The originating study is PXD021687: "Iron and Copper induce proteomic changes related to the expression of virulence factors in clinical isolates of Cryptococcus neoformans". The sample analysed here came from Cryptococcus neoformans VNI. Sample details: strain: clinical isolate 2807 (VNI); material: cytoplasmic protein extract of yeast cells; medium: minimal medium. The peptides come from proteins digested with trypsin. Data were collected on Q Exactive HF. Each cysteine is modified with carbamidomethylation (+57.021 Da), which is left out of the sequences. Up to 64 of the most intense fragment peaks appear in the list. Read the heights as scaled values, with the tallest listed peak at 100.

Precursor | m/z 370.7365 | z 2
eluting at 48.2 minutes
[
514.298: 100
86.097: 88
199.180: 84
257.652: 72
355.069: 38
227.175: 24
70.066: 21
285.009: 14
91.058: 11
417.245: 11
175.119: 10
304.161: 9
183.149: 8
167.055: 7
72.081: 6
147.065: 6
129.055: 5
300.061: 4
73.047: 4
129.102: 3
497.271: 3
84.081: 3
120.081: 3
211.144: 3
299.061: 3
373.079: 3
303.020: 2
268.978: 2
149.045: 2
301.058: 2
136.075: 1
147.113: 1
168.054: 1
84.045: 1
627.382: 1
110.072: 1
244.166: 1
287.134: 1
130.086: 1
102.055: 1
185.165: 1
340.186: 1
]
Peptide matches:
  LIAPAQK - 65%
  LIPAAQK - 15%
  something else - 20%
The peaks leave doubt about the order of one residue pair.
Interpreted peaks under the best match: 147.113 y1, 514.298 y5, 257.652 y5^2, 627.382 y6, 227.175 b2, 129.102 y1-H2O, 130.086 y1-NH3, 497.271 y5-NH3, 199.180 a2, 70.066 P immonium, 84.045 Q-NH3 immonium, 84.081 K-NH3 immonium, 86.097 L/I immonium